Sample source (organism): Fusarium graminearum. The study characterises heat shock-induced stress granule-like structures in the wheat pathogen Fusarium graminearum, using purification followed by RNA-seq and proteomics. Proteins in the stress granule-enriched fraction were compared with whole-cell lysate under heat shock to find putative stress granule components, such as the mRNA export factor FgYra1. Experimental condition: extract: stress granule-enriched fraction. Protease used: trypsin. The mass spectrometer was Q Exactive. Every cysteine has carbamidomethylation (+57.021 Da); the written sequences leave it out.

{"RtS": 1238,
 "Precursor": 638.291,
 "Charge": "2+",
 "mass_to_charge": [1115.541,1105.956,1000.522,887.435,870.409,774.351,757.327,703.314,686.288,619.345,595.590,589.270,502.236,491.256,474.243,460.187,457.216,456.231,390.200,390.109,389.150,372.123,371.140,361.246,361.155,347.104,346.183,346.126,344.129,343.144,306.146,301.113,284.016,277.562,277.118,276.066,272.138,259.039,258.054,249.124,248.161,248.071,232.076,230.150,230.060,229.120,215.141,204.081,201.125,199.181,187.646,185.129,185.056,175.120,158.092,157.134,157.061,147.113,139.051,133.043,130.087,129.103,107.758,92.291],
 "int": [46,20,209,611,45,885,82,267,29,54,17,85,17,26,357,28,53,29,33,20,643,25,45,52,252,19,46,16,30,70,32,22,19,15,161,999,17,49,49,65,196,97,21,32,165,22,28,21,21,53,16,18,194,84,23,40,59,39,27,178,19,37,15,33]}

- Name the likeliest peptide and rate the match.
  CDIIANDQGNR
Confidence in the match: 99%

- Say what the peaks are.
  133.043: a1, 157.134: internal-IA-CO, 158.092: y1-NH3, 175.120: y1, 185.129: internal-IA, 201.125: internal-DI-CO, 229.120: internal-DI, 248.071: a2, 258.054: b2-H2O, 272.138: y2-NH3, 276.066: b2, 301.113: internal-AND, 346.183: y3, 361.155: a3, 371.140: b3-H2O, 389.150: b3, 456.231: y4-H2O, 457.216: y4-NH3, 474.243: y4, 502.236: b4, 589.270: y5, 686.288: y6-NH3, 703.314: y6, 757.327: y7-NH3, 774.351: y7, 870.409: y8-NH3, 887.435: y8, 1000.522: y9, 1115.541: y10

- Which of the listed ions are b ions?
  b2, b3 and b4.